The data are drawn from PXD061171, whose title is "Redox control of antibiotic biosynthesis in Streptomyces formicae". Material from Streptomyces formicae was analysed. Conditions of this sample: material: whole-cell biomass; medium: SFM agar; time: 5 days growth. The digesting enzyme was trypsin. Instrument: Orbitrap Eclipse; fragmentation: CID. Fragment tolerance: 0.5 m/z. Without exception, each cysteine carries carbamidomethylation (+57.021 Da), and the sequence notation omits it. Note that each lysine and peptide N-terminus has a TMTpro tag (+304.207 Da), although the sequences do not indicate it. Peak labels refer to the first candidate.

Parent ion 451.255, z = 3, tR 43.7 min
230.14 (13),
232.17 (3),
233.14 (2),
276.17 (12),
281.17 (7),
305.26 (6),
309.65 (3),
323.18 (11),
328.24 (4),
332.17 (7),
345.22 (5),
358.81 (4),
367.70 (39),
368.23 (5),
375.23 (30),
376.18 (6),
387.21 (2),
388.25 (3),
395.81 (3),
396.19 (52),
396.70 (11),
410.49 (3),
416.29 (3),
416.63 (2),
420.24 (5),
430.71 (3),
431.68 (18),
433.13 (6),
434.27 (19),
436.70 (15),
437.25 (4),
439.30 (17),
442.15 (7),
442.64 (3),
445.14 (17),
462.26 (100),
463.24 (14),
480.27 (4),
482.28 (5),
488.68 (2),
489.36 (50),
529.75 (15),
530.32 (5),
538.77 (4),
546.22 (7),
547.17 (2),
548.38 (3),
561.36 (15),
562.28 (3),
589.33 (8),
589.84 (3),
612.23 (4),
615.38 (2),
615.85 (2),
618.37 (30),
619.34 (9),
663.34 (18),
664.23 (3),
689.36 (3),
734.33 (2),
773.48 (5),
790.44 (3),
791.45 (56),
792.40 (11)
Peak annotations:
  462.26 y4
  791.45 b6
  396.19 b6^2
  489.36 b8^2
  367.70 b5^2
  375.23 y3
  618.37 y6
  663.34 b4
  529.75 b9-H2O^2
  436.70 b7-H2O^2
  561.36 y5
  463.24 y4+i
  276.17 y2
  792.40 b6+i
  619.34 y6+i
  281.17 y5^2
  345.22 y7^2
  664.23 b4+i
  309.65 y6^2
  562.28 y5+i
  548.38 b3
  689.36 y7
  734.33 b5
Suggested sequence: AATDAGVSVTR 99%
Elemental formula: C50[13C]7H99N15[15N]2O20
Share of listed intensity explained: 67%
Bond coverage: 7 of 10
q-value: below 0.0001
Protein match: Putative lipoprotein (KY5_3299c, A0A291Q9Z6)
Observed mass: 1350.743 Da